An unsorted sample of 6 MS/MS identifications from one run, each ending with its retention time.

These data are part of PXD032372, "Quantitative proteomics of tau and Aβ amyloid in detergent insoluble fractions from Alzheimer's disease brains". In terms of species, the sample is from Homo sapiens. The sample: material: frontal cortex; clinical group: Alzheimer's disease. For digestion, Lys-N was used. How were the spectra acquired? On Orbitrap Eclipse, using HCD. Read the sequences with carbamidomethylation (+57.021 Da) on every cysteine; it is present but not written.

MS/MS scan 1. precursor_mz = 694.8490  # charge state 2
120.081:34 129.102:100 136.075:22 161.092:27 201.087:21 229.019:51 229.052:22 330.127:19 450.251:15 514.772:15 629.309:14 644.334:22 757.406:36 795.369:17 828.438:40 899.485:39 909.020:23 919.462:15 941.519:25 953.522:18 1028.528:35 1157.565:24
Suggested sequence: KAEDSLLAAEEAAA
Certainty: 99%
Other contenders: none in contention
Fragment ions: 161.092 y2, 450.251 b9(2+), 514.772 b10(2+), 644.334 b6, 757.406 b7, 828.438 b8, 899.485 b9, 1028.528 b10, 1157.565 b11
RT: 62.5 min

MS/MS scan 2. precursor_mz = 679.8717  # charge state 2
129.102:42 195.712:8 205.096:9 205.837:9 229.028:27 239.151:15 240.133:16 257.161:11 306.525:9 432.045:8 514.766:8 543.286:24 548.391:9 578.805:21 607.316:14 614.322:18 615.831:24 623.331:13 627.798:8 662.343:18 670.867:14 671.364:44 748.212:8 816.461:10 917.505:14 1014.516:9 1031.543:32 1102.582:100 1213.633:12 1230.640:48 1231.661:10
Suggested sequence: KQANTEERKAAL
Certainty: 99%
Other contenders: none in contention
Fragment ions: 239.151 b2-18, 240.133 b2-17, 257.161 b2, 543.286 b5, 578.805 b10(2+), 607.316 y11-17(2+), 614.322 b11(2+), 615.831 y11(2+), 670.867 prec-18(2+), 671.364 prec-17(2+), 816.461 y7, 917.505 y8, 1014.516 y9-17, 1031.543 y9, 1102.582 y10, 1230.640 y11
RT: 17.7 min

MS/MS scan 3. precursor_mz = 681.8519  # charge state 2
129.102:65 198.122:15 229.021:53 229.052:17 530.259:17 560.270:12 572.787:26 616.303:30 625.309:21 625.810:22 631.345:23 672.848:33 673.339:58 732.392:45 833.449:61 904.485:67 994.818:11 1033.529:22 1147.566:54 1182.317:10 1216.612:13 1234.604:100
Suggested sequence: KSNEATTGRQASL
Certainty: 99%
Other contenders: none in contention
Fragment ions: 198.122 b2-18, 530.259 b5, 572.787 b11(2+), 616.303 b12(2+), 631.345 y6, 672.848 prec-18(2+), 673.339 prec-17(2+), 732.392 y7, 833.449 y8, 904.485 y9, 1033.529 y10, 1147.566 y11, 1234.604 y12
RT: 20.2 min

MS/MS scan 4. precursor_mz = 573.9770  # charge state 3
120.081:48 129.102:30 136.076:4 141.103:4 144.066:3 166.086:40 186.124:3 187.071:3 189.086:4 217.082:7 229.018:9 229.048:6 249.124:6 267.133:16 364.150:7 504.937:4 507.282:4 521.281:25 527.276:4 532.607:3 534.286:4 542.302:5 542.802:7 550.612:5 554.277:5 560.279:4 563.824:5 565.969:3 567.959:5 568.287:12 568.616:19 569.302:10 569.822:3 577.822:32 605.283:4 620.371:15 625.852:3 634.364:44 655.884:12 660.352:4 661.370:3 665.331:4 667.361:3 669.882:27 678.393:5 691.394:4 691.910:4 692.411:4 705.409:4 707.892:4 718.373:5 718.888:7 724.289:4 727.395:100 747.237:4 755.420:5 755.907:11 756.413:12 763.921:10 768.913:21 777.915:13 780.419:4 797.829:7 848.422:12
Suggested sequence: KRTNQRGAEILADTF
Certainty: 99%
Other contenders: none in contention
Fragment ions: 120.081 immonium F, 166.086 y1, 187.071 internal AD, 189.086 internal DT-28, 217.082 internal DT, 249.124 y2-18, 267.133 y2, 364.150 y3-18, 521.281 b9(2+), 577.822 b10(2+), 625.852 b11-17(2+), 634.364 b11(2+), 661.370 b12-17(2+), 669.882 b12(2+), 718.888 b13-17(2+), 727.395 b13(2+), 768.913 b14-18(2+), 777.915 b14(2+)
RT: 46.0 min

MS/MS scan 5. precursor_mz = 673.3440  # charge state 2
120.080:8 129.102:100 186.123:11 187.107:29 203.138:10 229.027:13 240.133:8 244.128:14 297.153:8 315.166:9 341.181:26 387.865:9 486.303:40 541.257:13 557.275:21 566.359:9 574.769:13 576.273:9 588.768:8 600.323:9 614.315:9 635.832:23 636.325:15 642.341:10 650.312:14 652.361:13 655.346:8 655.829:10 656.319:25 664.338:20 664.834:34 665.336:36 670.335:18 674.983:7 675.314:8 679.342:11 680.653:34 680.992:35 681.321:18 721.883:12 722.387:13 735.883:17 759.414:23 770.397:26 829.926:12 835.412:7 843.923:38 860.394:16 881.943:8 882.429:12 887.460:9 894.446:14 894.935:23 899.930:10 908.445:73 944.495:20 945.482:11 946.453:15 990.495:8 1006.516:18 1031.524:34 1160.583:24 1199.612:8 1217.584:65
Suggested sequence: KGESGQSWPRLT
Certainty: 99%
Other contenders: none in contention
Fragment ions: 186.123 b2, 297.153 b3-18, 315.166 b3, 486.303 y4, 557.275 b10(2+), 664.338 prec-18(2+), 664.834 prec-17(2+), 665.336 prec-17(2+) iso1, 759.414 y6, 860.394 b8, 944.495 y8, 1031.524 y9, 1217.584 y11
RT: 41.8 min

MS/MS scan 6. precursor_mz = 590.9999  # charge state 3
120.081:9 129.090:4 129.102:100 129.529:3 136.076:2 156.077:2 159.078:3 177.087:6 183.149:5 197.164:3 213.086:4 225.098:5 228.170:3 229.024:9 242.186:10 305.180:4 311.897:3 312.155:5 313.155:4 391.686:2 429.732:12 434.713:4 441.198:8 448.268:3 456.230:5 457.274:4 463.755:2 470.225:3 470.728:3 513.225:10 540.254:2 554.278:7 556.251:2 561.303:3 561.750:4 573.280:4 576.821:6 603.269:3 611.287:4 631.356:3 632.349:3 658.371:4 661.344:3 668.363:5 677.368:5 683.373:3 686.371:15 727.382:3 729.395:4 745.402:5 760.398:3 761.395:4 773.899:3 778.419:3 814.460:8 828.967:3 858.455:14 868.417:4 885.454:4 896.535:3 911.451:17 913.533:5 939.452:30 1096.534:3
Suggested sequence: KVESEIKVPDVELKSA
Certainty: 99%
Other contenders: none in contention
Fragment ions: 159.078 y2-18, 177.087 y2, 228.170 b2, 305.180 y3, 312.155 internal VPD, 429.732 y8(2+), 441.198 internal PDVE, 448.268 b8-18(2+), 457.274 b8(2+), 554.278 internal PDVEL, 556.251 b5-17, 573.280 b5, 658.371 a6, 668.363 b6-18, 677.368 b12(2+), 686.371 b6, 761.395 y7, 814.460 b7, 858.455 y8, 913.533 b8
RT: 56.3 min